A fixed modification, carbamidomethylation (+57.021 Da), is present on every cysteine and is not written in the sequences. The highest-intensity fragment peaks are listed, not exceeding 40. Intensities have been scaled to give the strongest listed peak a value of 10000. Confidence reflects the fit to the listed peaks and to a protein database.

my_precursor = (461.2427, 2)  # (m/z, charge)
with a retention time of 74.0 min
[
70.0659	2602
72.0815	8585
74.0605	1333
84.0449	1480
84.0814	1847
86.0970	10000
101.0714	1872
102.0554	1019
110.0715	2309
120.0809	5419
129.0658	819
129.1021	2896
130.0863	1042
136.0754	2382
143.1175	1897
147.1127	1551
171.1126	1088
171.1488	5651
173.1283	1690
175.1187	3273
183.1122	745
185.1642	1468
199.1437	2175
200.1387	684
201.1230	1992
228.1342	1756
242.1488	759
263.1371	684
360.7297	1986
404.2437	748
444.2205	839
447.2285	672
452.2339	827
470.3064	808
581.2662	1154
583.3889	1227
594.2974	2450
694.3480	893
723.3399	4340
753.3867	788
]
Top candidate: VVEFSNAR
Estimated probability: 98%
Share of listed intensity explained: 42%
Bond coverage: 4 of 7
Measured neutral mass: 920.471 Da
Peptide ends: one end was not made by the enzyme
Matched peaks:
[
70.0659	2602 n/a
72.0815	8585 Imm-V
74.0605	1333 n/a
84.0449	1480 Imm-E-H2O
84.0814	1847 n/a
86.0970	10000 n/a
101.0714	1872 n/a
102.0554	1019 Imm-E
110.0715	2309 n/a
120.0809	5419 Imm-F
129.0658	819 n/a
129.1021	2896 n/a
130.0863	1042 n/a
136.0754	2382 n/a
143.1175	1897 n/a
147.1127	1551 n/a
171.1126	1088 n/a
171.1488	5651 a2
173.1283	1690 n/a
175.1187	3273 y1
183.1122	745 n/a
185.1642	1468 n/a
199.1437	2175 b2
200.1387	684 n/a
201.1230	1992 n/a
228.1342	1756 n/a
242.1488	759 n/a
263.1371	684 n/a
360.7297	1986 n/a
404.2437	748 n/a
444.2205	839 n/a
447.2285	672 y4
452.2339	827 p-H2O(2+)
470.3064	808 n/a
581.2662	1154 n/a
583.3889	1227 n/a
594.2974	2450 y5
694.3480	893 n/a
723.3399	4340 y6
753.3867	788 n/a
]

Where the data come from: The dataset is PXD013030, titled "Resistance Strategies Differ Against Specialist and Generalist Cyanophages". Sample details: organism: Synechococcus; treatment: cyanophage infection. Protein cleavage by trypsin. These are HCD spectra acquired on Q Exactive.